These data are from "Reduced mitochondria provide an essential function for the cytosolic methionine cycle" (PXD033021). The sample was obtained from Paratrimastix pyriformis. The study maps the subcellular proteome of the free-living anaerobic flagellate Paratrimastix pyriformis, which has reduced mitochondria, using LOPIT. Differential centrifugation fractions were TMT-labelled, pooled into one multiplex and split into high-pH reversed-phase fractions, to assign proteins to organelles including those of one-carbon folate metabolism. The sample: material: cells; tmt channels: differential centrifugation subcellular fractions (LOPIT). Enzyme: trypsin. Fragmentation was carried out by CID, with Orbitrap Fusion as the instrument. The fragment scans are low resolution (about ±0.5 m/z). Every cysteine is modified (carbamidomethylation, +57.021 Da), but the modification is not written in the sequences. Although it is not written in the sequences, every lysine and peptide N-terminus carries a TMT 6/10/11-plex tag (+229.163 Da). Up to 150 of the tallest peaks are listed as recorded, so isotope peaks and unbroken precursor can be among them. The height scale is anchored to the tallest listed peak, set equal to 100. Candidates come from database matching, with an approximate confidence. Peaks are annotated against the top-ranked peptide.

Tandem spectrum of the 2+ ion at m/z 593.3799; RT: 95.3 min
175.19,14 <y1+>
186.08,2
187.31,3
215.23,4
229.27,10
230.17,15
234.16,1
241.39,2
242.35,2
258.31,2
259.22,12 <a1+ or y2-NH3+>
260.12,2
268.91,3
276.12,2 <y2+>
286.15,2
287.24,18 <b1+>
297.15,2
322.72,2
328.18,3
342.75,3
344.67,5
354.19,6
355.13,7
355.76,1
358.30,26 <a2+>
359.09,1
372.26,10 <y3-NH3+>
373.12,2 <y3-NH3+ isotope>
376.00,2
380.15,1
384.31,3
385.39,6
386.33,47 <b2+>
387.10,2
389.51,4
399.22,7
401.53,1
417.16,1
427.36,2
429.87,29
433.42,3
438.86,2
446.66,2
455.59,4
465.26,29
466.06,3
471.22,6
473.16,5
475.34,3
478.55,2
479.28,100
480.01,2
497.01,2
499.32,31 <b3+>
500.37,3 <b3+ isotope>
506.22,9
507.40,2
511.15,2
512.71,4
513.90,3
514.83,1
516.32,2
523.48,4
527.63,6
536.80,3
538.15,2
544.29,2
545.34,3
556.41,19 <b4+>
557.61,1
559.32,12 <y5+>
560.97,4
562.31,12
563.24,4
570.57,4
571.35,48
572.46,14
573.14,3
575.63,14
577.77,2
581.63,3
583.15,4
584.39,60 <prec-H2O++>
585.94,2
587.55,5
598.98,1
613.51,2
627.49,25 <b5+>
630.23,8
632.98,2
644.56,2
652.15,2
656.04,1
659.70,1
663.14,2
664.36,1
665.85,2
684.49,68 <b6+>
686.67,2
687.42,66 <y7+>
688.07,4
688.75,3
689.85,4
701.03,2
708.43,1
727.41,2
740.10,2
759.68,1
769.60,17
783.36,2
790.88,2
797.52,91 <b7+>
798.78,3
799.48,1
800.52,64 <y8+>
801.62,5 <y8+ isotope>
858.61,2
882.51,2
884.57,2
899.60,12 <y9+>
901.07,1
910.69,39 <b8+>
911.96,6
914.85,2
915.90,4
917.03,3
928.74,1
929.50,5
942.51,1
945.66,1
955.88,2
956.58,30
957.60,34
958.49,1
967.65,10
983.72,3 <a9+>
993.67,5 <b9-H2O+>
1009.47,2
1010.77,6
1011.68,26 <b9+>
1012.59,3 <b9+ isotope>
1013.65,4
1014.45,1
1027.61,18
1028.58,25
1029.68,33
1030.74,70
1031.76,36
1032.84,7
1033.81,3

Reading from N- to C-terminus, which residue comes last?
That is arginine (R).

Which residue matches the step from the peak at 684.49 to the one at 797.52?
The match is leucine or isoleucine (L/I): gap 113.03, residue mass 113.08.

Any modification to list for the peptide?
No, nothing to report.

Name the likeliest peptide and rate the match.
* GVIGAGILTR	99%

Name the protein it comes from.
Coatomer subunit delta (PAPYR_2526, A0ABQ8UPJ9), residues 2 to 11.

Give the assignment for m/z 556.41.
The ion observed at m/z 556.41 is b4+. It represents the first 4 residues (GVIG), charge 1+.

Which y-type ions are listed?
y1, y2, y5, y7, y8 and y9.

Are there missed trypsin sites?
The peptide contains none.